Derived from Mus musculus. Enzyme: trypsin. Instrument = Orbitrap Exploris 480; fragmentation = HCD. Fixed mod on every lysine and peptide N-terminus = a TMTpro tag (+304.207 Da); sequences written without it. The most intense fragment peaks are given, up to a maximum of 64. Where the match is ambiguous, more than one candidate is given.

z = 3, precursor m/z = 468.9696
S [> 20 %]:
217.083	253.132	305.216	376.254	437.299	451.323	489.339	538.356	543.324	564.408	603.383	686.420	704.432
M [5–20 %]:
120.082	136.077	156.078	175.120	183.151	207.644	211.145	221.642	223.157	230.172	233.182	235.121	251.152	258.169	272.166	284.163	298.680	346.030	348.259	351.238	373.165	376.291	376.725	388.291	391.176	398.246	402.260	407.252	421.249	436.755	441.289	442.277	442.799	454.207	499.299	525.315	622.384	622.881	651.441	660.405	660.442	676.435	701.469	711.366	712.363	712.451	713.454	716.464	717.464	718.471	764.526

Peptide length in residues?
Its length is 7 residues.

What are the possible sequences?
ALNTHLK (90%) / ALQSHLK (5%)
More than one peptide fits the precursor and some of the fragments.

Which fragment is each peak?
223.157 is internal HL-28, 251.152 is internal HL, 305.216 is tag ion, 348.259 is a1, 351.238 is y3(2+), 376.254 is b1, 421.249 is b5(2+), 451.323 is y1, 489.339 is b2, 564.408 is y2, 603.383 is b3, 676.435 is a4, 686.420 is b4-18, 701.469 is y3, 704.432 is b4

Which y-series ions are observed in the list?
y1, y2 and y3.